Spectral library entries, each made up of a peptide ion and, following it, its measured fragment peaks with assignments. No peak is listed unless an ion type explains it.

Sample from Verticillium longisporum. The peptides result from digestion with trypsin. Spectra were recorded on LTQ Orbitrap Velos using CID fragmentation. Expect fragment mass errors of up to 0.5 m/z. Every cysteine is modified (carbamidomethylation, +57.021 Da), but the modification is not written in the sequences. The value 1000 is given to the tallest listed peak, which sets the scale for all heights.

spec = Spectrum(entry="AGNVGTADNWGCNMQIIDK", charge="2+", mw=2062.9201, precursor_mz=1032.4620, mz_values=np.array([375.33, 554.26, 616.43, 861.72, 968.39, 1004.54, 1021.52, 1078.48, 1264.62, 1493.58, 1689.96, 1690.81, 1722.77]), intensity_values=np.array([173, 337, 116, 224, 310, 124, 140, 1000, 499, 137, 193, 152, 152]), assignment=["y3", "b7-NH3", "y5", "y7", "y17++ or b10-H2O", "y8-NH3", "y8", "y9", "y10", "y12", "b16", "b16 isotope", "y15"])
Est. probability: 90%

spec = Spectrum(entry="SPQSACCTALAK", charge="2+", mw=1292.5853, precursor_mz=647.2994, mz_values=np.array([218.34, 295.27, 402.25, 447.63, 453.04, 503.35, 546.33, 555.27, 603.71, 638.20, 791.25, 823.33, 894.34, 963.37, 981.32, 1058.52, 1076.48, 1109.39, 1129.58]), intensity_values=np.array([106, 75, 106, 61, 149, 76, 718, 344, 552, 1000, 79, 456, 361, 107, 721, 101, 108, 162, 59]), assignment=["y2", "b3-H2O", "y4", "y8++", "b5-H2O", "y5", "y10-H2O++", "y10++", "y11++", "prec-H2O++", "b7", "y7", "y8", "b9", "y9", "b10-H2O", "b10", "y10", "b11-H2O"])
Est. probability: 99%